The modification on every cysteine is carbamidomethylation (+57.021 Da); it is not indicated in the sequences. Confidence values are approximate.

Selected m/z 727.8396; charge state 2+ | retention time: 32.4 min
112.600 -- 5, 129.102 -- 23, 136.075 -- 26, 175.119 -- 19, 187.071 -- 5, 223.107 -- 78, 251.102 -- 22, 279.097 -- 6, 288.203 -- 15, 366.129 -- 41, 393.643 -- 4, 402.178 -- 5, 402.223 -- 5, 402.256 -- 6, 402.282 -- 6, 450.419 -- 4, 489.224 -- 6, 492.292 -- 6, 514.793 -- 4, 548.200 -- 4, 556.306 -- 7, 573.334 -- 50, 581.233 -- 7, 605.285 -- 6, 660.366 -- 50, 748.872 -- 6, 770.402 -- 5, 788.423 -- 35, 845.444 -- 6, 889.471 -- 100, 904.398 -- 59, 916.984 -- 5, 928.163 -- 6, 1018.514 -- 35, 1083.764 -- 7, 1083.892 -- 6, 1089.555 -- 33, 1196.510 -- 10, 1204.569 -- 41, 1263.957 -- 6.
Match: SYDAETQSPSTLR
Chance of being right: 99%
Elemental formula: C60H95N17O25; Theoretical neutral mass: 1453.6685 Da; Explained intensity: 74%; From protein: Protein kinase domain-containing protein (A0A3Q0KMT4); Taxon: Schistosoma mansoni; Observed mass: 1453.665 Da; Residues whose order the peaks leave open: S1-Y2, P9-T11
Explained peaks:
112.600 -- 5 [none], 129.102 -- 23 [none], 136.075 -- 26 [immonium Y], 175.119 -- 19 [y_1], 187.071 -- 5 [internal-DA], 223.107 -- 78 [a_2], 251.102 -- 22 [b_2], 279.097 -- 6 [internal-YD], 288.203 -- 15 [y_2], 366.129 -- 41 [b_3], 393.643 -- 4 [none], 402.178 -- 5 [none], 402.223 -- 5 [none], 402.256 -- 6 [none], 402.282 -- 6 [none], 450.419 -- 4 [none], 489.224 -- 6 [none], 492.292 -- 6 [none], 514.793 -- 4 [none], 548.200 -- 4 [b_5-H2O], 556.306 -- 7 [y_5-NH3], 573.334 -- 50 [y_5], 581.233 -- 7 [none], 605.285 -- 6 [none], 660.366 -- 50 [y_6], 748.872 -- 6 [none], 770.402 -- 5 [none], 788.423 -- 35 [y_7], 845.444 -- 6 [none], 889.471 -- 100 [y_8], 904.398 -- 59 [none], 916.984 -- 5 [none], 928.163 -- 6 [none], 1018.514 -- 35 [y_9], 1083.764 -- 7 [none], 1083.892 -- 6 [none], 1089.555 -- 33 [y_10], 1196.510 -- 10 [none], 1204.569 -- 41 [y_11], 1263.957 -- 6 [none].

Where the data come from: Species of origin: Schistosoma mansoni. Recorded for this sample: material: esophageal fragment of adult worm; time: adult, 45 days after mouse infection. enzyme=trypsin. Note that the instrument was Q Exactive HF.